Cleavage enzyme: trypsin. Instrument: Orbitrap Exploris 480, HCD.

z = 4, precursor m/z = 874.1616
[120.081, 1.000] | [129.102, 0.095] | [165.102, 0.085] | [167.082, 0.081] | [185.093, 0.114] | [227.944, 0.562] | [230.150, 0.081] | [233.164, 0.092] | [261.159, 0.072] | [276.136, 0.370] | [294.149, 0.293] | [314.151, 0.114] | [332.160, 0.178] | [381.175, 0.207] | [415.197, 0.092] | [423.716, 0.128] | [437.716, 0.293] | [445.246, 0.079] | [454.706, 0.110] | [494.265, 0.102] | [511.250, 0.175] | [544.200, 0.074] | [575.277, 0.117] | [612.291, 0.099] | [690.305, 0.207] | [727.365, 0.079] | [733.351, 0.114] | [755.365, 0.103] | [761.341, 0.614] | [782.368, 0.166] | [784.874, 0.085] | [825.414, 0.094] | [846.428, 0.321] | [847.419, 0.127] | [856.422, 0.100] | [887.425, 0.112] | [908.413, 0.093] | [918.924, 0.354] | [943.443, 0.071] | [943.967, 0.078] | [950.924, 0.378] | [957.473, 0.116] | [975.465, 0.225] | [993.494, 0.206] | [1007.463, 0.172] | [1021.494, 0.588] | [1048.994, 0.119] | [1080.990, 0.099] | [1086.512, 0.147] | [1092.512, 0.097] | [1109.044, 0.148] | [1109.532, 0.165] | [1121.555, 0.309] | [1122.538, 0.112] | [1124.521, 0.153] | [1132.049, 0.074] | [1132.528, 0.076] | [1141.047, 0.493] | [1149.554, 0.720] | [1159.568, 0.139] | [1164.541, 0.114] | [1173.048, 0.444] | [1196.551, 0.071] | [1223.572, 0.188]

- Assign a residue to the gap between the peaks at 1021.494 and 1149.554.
  A residue mass of 128.059, that of glutamine (Q), matches the observed gap of 128.060.

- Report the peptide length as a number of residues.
  It has 30 residues.

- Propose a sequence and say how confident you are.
  FRC(cam)PEALFQPSFLGM(ox)ESSGIHETTFNSIM(ox)K [high]

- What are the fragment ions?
  immonium F 120.081 | y1-H2O 129.102 | int(PS-H2O) 167.082 | int(PS) 185.093 | y2-CH4SO 230.150 | int(LF-CO) 233.164 | int(LF) 261.159 | y2-H2O 276.136 | y2 294.149 | int(PSF-H2O) 314.151 | int(PSF) 332.160 | b6++ 381.175 | b7++ 437.716 | int(PSFL) 445.246 | y4 494.265 | b8++ 511.250 | b9++ 575.277 | y10++ 612.291 | b5 690.305 | a6 733.351 | b6 761.341 | y21+++ 782.368 | y7 856.422 | y17-CH4SO++ 918.924 | y17++ 950.924 | y8 957.473 | a8 993.494 | b17++ 1007.463 | b8 1021.494 | y19++ 1080.990 | y9 1086.512 | y20-CH4SO++ 1092.512 | a9 1121.555 | y20++ 1124.521 | b9-NH3 1132.528 | y21-CH4SO++ 1141.047 | b9 1149.554 | y21-NH3++ 1164.541 | y21++ 1173.048 | y10 1223.572

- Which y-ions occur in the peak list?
  y2, y4, y7, y8, y9, y10, y17, y19, y20 and y21.